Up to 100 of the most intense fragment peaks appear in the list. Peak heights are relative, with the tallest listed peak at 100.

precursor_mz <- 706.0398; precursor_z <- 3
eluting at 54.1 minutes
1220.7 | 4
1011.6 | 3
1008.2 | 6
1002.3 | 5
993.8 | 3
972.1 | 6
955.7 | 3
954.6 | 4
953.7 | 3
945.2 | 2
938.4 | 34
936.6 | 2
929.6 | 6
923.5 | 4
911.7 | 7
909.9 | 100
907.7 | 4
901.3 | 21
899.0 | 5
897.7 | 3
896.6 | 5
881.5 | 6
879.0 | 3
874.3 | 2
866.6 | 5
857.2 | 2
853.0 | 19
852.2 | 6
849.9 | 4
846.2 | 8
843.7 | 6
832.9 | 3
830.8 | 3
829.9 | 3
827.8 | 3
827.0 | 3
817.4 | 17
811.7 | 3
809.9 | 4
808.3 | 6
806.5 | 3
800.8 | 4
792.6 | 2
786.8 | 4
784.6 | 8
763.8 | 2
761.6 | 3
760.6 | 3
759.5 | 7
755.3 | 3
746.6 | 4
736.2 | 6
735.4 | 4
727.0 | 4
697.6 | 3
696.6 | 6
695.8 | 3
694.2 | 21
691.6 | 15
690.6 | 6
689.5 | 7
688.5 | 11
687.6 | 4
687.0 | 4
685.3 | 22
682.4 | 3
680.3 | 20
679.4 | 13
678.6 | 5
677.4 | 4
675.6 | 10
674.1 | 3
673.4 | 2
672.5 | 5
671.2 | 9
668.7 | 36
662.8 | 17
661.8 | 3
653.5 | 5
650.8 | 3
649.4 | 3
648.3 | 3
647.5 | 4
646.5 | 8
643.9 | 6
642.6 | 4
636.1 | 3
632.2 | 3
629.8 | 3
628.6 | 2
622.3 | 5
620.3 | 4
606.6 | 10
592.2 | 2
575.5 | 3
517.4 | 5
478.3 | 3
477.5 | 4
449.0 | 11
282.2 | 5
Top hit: IK[Carbamidomethyl]NAYEESLDHLETLKR (confidence 55%) or [Carbamidomethyl]-IKNAYEESLDHLETLKR (confidence 20%)
Same sequence; the site is what is uncertain.
Measured neutral mass: 2115.098 Da
What each peak is for the leading candidate: 909.9 y15^2, 668.7 y16^3, 817.4 y13^2, 679.4 b11^2, 449.0 y7^2, 606.6 y10^2, 671.2 y11^2, 646.5 y5, 759.5 y6, 896.6 y7, 517.4 y4, 1220.7 b10, 897.7 y7 13C, 760.6 y6 13C, 1011.6 y8

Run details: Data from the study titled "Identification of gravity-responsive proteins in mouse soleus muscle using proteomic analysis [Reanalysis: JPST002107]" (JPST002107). The sample material stems from Mus musculus. The sample: strain: C57BL/6J; material: soleus muscle; treatment: hindlimb unloading. Digestion protease: trypsin. Recorded on LTQ Orbitrap Elite. Fragment masses are of low resolution, good to about 0.5 m/z.